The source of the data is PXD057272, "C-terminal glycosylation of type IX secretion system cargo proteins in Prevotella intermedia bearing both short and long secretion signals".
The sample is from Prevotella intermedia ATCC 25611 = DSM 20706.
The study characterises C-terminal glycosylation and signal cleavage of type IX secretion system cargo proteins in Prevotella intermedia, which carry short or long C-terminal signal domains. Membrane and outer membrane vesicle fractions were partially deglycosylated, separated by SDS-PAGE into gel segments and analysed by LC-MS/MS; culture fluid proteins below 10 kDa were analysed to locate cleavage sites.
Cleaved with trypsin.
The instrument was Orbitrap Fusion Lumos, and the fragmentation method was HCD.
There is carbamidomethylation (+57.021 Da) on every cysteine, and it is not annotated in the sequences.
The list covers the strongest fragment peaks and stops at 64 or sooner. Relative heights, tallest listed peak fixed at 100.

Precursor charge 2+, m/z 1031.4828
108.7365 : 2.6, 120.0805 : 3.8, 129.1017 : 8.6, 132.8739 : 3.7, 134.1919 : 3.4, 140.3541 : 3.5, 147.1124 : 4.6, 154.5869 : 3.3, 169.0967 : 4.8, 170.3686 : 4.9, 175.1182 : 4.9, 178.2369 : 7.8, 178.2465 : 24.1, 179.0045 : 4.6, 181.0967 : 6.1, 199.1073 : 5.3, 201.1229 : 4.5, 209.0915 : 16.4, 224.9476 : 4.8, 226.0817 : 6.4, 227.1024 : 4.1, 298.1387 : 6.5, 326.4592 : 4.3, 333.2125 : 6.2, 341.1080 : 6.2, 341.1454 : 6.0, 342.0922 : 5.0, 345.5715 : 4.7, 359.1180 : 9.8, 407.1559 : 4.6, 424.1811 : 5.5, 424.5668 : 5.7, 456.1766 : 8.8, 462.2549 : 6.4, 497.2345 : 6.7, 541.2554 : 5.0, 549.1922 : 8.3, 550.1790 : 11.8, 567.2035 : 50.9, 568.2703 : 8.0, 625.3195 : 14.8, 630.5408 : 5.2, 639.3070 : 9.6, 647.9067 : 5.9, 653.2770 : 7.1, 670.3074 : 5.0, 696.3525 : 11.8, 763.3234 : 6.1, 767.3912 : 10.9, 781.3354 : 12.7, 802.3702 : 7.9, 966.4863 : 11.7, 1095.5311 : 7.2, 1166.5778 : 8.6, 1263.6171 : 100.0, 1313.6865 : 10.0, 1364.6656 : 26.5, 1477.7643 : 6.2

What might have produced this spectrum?
EPENDLTPAEAQAAYESVK [high]

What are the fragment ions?
y1-H2O+ (129.1017), y1+ (147.1124), PA internal (169.0967), a2+ (199.1073), b2-H2O+ (209.0915), b2+ (227.1024), PAE internal (298.1387), y3+ (333.2125), END-H2O internal (341.1080), PEN internal (341.1454), END internal (359.1180), y4+ (462.2549), PAEAQ internal (497.2345), b5-H2O+ (567.2035), PAEAQA internal (568.2703), y5+ (625.3195), PENDLT internal (670.3074), y6+ (696.3525), y7+ (767.3912), b7-H2O+ (781.3354), y9+ (966.4863), y10+ (1095.5311), y12+ (1263.6171), y13+ (1364.6656)

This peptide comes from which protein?
DUF4840 domain-containing protein (CLI71_02015, A0A2A6EIA7), residues 28 to 46.